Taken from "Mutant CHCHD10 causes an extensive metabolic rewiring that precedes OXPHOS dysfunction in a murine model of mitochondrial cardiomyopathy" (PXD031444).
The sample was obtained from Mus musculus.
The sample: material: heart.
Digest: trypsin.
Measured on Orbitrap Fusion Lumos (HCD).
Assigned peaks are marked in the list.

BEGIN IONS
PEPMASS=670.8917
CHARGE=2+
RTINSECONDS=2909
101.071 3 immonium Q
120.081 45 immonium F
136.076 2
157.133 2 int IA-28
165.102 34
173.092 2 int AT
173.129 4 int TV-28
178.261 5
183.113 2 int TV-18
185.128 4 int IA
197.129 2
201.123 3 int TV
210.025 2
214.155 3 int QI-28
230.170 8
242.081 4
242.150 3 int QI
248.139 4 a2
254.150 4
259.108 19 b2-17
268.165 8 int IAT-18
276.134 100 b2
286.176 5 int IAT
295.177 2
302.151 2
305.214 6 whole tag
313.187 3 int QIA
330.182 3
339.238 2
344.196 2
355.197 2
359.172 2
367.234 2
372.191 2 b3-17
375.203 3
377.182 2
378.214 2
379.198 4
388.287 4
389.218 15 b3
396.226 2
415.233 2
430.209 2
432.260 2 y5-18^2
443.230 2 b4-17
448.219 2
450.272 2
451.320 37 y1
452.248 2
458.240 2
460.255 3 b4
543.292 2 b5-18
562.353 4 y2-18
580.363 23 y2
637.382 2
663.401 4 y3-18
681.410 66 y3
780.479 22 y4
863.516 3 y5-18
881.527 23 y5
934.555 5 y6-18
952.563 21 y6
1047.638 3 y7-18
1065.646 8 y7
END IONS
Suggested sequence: FQIATVTEK[TMTpro], secure, 99%
Modified residues: a TMTpro tag on K9
Elemental formula: C55[13C]7H102N12[15N]2O18
Mass error: +1.2 ppm
Matched intensity: 81%
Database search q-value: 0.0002
Protein match: Proteasome subunit beta type-4 (Psmb4, P99026)
Protein's organism: Mus musculus